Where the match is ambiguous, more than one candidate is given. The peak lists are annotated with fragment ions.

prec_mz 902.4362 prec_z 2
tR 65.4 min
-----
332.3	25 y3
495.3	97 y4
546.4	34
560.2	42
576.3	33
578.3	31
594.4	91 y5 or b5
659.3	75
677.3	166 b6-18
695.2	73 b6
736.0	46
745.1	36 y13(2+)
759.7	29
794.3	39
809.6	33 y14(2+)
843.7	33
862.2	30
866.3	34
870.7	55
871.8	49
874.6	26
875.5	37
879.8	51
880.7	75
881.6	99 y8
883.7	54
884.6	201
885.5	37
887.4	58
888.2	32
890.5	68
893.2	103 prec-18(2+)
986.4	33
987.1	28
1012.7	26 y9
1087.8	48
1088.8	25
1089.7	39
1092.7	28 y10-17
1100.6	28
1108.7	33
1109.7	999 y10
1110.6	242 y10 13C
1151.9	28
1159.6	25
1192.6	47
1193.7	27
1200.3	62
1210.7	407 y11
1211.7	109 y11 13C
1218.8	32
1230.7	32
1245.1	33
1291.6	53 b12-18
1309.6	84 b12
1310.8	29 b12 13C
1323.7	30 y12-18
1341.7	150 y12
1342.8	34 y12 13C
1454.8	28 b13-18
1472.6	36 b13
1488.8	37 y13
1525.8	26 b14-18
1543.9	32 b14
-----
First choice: VSEFMTPMSSIVYANK
Probability: 99%
PTMs: none | Formula: C80H126N18O25S2 | Calculated monoisotopic mass: 1802.8583 Da | Precursor error: -0.2 ppm | Share of listed intensity explained: 65% | Bond coverage: 10 of 15 | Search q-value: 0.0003 | Protein match: Inositol-5'-monophosphate dehydrogenase (IMP dehydrogenase) (IMPDH) (IMPD) (guaB, Q185K9) | Protein positions: 163-178 | Measured neutral mass: 1802.858 Da | Order not shown by the fragments: V1-S2, S9-V12, N15-K16

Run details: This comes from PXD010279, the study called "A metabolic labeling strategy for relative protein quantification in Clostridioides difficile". The specimen is from Clostridioides difficile 630. Experimental condition: strain: 630Δerm; material: cells; extract: cytosolic protein fraction; medium: brain heart infusion (BHI) complex medium; time: late exponential phase; internal standard: 15N-labelled cells grown on 15N-CDCM. The peptides result from digestion with trypsin. Fragmentation was carried out by CID, with LTQ Orbitrap Velos as the instrument. Low-resolution MS/MS; allow 0.5 m/z on fragment masses.